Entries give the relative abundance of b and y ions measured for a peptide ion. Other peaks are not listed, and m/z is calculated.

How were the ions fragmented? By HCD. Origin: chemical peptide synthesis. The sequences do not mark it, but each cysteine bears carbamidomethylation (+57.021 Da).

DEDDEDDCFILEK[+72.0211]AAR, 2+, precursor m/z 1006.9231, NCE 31
    175.119, 31 [y1]
    245.077, 43 [b2]
    246.156, 53 [y2]
    317.193, 38 [y3]
    360.104, 17 [b3]
    475.131, 31 [b4]
    517.309, 47 [y4]
    604.173, 4 [b5]
    646.352, 60 [y5]
    705.340, 1 [y11(2+)]
    719.200, 8 [b6]
    759.436, 100 [y6]
    834.227, 7 [b7]
    872.520, 53 [y7]
    884.888, 4 [y14(2+)]
    1019.588, 36 [y8]
    1409.673, 1 [y11]
    1767.690, 1 [b14]

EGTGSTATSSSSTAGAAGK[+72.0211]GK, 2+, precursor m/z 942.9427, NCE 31
    147.113, 8 [y1]
    187.071, 10 [b2]
    204.134, 55 [y2]
    288.119, 8 [b3]
    345.140, 10 [b4]
    404.250, 26 [y3]
    432.173, 7 [b5]
    461.272, 82 [y4]
    532.309, 75 [y5]
    533.220, 8 [b6]
    603.346, 23 [y6]
    604.257, 9 [b7]
    660.367, 85 [y7]
    705.305, 5 [b8]
    731.405, 50 [y8]
    792.337, 2 [b9]
    832.452, 27 [y9]
    841.379, 2 [b19(2+)]
    878.421, 2 [y20(2+)]
    879.369, 3 [b10]
    919.484, 39 [y10]
    966.401, 1 [b11]
    1006.516, 55 [y11]
    1053.433, 1 [b12]
    1093.548, 72 [y12]
    1180.580, 93 [y13]
    1281.628, 100 [y14]
    1282.539, 1 [b15]
    1352.665, 44 [y15]
    1353.576, 1 [b16]
    1453.713, 22 [y16]
    1481.635, 1 [b18]
    1540.745, 8 [y17]
    1597.766, 3 [y18]
    1738.773, 2 [b20]

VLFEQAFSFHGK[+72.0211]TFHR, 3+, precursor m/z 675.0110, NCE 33
    175.119, 87 [y1]
    213.160, 86 [b2]
    312.178, 28 [y2]
    360.228, 27 [b3]
    459.246, 12 [y3]
    477.749, 34 [y7(2+)]
    551.283, 12 [y8(2+)]
    560.294, 19 [y4]
    594.799, 38 [y9(2+)]
    668.333, 57 [y10(2+)]
    703.852, 60 [y11(2+)]
    767.881, 32 [y12(2+)]
    817.432, 77 [y6]
    832.402, 47 [y13(2+)]
    905.937, 100 [y14(2+)]
    954.490, 64 [y7]
    1101.559, 33 [y8]
    1188.591, 71 [y9]
    1335.659, 38 [y10]
    1406.696, 21 [y11]

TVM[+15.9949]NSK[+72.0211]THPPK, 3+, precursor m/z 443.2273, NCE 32
    147.113, 20 [y1]
    171.113, 1 [y3(2+)]
    201.123, 43 [b2]
    244.166, 28 [y2]
    341.218, 100 [y3]
    348.159, 3 [b3]
    390.224, 1 [y6(2+)]
    433.740, 24 [y7(2+)]
    462.202, 1 [b4]
    478.277, 8 [y4]
    490.762, 20 [y8(2+)]
    564.279, 94 [y9(2+)]
    579.325, 13 [y5]
    613.814, 16 [y10(2+)]
    779.441, 5 [y6]
    866.473, 13 [y7]
    980.516, 8 [y8]
    1127.551, 2 [y9]

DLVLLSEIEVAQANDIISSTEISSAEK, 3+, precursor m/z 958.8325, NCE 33
    147.113, 44 [y1]
    229.118, 75 [b2]
    328.187, 100 [b3]
    434.225, 19 [y4]
    441.271, 26 [b4]
    521.257, 41 [y5]
    554.355, 18 [b5]
    634.341, 47 [y6]
    747.370, 60 [y14(2+)]
    951.463, 25 [y9]
    1038.495, 68 [y10]
    1151.579, 64 [y11]
    1564.770, 25 [y15]

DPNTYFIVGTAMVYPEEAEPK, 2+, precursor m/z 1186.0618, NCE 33
    147.113, 6 [y1]
    213.087, 10 [b2]
    244.166, 35 [y2]
    327.130, 11 [b3]
    373.208, 5 [y3]
    428.178, 36 [b4]
    444.245, 13 [y4]
    573.288, 11 [y5]
    591.241, 25 [b5]
    738.309, 42 [b6]
    799.383, 100 [y7]
    851.393, 22 [b7]
    950.462, 6 [b8]
    962.447, 50 [y8]
    1007.483, 4 [b9]
    1061.515, 14 [y9]
    1192.555, 17 [y10]
    1263.593, 16 [y11]
    1364.640, 8 [y12]
    1421.662, 42 [y13]
    1520.730, 27 [y14]
    1633.814, 11 [y15]
    1780.883, 5 [y16]

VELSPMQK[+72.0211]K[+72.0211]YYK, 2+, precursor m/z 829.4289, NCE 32
    147.113, 24 [y1]
    229.118, 100 [b2]
    310.176, 14 [y2]
    342.202, 17 [b3]
    429.234, 13 [b4]
    473.239, 10 [y3]
    501.269, 4 [y6(2+)]
    526.287, 1 [b5]
    615.315, 45 [y8(2+)]
    658.831, 5 [y9(2+)]
    673.356, 22 [y4]
    785.386, 1 [b7]
    873.472, 14 [y5]
    985.502, 5 [b8]
    1001.530, 18 [y6]
    1132.571, 17 [y7]
    1229.623, 53 [y8]
    1316.656, 20 [y9]
    1429.740, 7 [y10]
    1511.745, 1 [b11]
    1558.782, 1 [y11]

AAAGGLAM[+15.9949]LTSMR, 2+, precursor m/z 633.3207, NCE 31
    143.081, 100 [b2]
    175.119, 53 [y1]
    214.119, 24 [b3]
    271.140, 9 [b4]
    306.159, 9 [y2]
    328.162, 15 [b5]
    377.683, 2 [y6(2+)]
    393.191, 27 [y3]
    413.202, 4 [y7(2+)]
    441.246, 13 [b6]
    469.744, 7 [y8(2+)]
    494.239, 42 [y4]
    512.283, 7 [b7]
    526.765, 6 [y10(2+)]
    562.284, 6 [y11(2+)]
    607.323, 46 [y5]
    659.318, 2 [b8]
    754.359, 41 [y6]
    772.402, 2 [b9]
    825.396, 83 [y7]
    873.450, 1 [b10]
    938.480, 14 [y8]
    995.501, 13 [y9]
    1052.523, 32 [y10]
    1091.522, 1 [b12]
    1123.560, 9 [y11]

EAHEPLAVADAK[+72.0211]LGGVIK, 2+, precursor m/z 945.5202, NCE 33
    147.113, 19 [y1]
    201.087, 1 [b2]
    260.197, 18 [y2]
    338.146, 100 [b3]
    359.265, 2 [y3]
    416.287, 4 [y4]
    467.188, 68 [b4]
    473.308, 14 [y5]
    564.241, 3 [b5]
    586.392, 12 [y6]
    677.325, 6 [b6]
    748.362, 7 [b7]
    766.391, 3 [b15(2+)]
    786.508, 9 [y7]
    845.480, 5 [y16(2+)]
    847.431, 8 [b8]
    857.545, 19 [y8]
    918.468, 4 [b9]
    972.572, 12 [y9]
    1033.495, 3 [b10]
    1043.609, 26 [y10]
    1142.678, 16 [y11]
    1213.715, 13 [y12]
    1304.648, 5 [b12]
    1326.799, 6 [y13]
    1423.852, 94 [y14]
    1531.775, 5 [b15]
    1552.895, 6 [y15]

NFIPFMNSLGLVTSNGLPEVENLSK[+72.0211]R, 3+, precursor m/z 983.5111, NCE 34
    175.119, 28 [y1]
    262.119, 22 [b2]
    375.203, 24 [b3]
    375.235, 5 [y2]
    572.304, 17 [y9(2+)]
    689.394, 8 [y5]
    818.437, 10 [y6]
    917.505, 13 [y7]
    1143.600, 100 [y9]
    1313.706, 4 [y11]
    1427.749, 5 [y12]
    1615.829, 6 [y14]